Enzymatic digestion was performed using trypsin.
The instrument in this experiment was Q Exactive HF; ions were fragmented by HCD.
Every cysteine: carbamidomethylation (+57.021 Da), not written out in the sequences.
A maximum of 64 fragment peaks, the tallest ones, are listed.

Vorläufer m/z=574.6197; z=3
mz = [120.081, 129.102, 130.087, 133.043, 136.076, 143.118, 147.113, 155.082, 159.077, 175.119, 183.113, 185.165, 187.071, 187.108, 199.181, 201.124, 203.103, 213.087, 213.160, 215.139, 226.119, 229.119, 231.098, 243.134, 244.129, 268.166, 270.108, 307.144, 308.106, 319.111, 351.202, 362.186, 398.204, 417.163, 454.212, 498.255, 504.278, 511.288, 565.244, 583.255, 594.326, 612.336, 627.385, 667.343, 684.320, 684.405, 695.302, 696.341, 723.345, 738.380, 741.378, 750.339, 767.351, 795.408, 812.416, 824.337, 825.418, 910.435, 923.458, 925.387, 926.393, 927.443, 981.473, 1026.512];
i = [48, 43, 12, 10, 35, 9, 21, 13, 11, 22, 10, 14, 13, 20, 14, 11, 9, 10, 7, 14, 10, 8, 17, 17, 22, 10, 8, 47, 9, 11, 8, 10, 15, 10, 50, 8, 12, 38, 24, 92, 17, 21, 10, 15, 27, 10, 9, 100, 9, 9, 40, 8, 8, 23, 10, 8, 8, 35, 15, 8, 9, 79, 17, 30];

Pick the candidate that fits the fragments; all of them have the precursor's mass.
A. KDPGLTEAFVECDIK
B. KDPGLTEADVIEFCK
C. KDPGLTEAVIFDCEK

B

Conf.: secure, 99%
Fragment matches: 120.08 [F immonium], 129.10 [y_1-H2O], 130.09 [y_1-NH3], 133.04 [C(cam) immonium], 147.11 [y_1], 155.08 [int PG], 159.08 [int AD-CO], 185.17 [int VI-CO], 187.07 [int AD], 203.10 [int TE-CO], 213.09 [int DP], 213.16 [int VI], 215.14 [int LT], 226.12 [b_2-H2O], 231.10 [int TE], 243.13 [int IE], 244.13 [b_2], 268.17 [int PGL], 270.11 [int DPG], 307.14 [y_2], 308.11 [int FC], 362.19 [b_7-H2O^2+], 398.20 [b_4], 417.16 [int TEAD], 454.21 [y_3], 498.26 [int PGLTE], 511.29 [b_5], 565.24 [y_4-H2O], 583.26 [y_4], 594.33 [b_6-H2O], 612.34 [b_6], 696.34 [y_5], 741.38 [b_7], 795.41 [y_6], 812.42 [b_8], 910.44 [y_7], 927.44 [b_9], 981.47 [y_8], 1026.51 [b_10]
Apparently also in the isolation window: HPEVGTEFSAYLESR/3 at m/z 574.61, with 175.12 [y_1], 504.28 [y_4], 667.34 [y_5], 738.38 [y_6], 750.34 [b_7]